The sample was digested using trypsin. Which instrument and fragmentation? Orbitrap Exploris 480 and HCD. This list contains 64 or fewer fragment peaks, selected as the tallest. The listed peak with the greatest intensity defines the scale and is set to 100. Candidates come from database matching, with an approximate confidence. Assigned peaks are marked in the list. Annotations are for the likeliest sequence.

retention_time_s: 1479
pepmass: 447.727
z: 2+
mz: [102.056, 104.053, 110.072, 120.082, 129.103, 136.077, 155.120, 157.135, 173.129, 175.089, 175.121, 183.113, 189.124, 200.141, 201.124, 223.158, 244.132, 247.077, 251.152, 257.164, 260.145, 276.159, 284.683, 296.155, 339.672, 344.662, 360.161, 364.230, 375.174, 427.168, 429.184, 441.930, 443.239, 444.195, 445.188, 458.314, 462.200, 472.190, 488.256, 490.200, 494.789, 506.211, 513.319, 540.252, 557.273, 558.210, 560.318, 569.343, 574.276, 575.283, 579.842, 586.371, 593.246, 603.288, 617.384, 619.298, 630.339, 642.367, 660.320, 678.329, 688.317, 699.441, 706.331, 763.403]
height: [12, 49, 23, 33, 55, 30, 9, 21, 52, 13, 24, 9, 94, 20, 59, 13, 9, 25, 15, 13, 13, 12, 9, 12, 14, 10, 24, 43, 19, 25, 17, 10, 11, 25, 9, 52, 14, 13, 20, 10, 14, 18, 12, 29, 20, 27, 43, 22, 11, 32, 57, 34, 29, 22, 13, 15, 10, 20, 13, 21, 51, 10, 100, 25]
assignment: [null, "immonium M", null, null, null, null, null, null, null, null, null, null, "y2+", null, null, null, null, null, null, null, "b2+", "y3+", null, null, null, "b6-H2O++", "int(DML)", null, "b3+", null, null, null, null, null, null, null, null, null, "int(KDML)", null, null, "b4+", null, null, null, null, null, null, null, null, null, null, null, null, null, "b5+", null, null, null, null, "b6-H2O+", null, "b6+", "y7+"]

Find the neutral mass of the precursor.
A neutral mass of 893.439 Da follows from (m/z − 1.00728) × 2.

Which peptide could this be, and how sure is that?
MKDMLSLG (confident, 99%)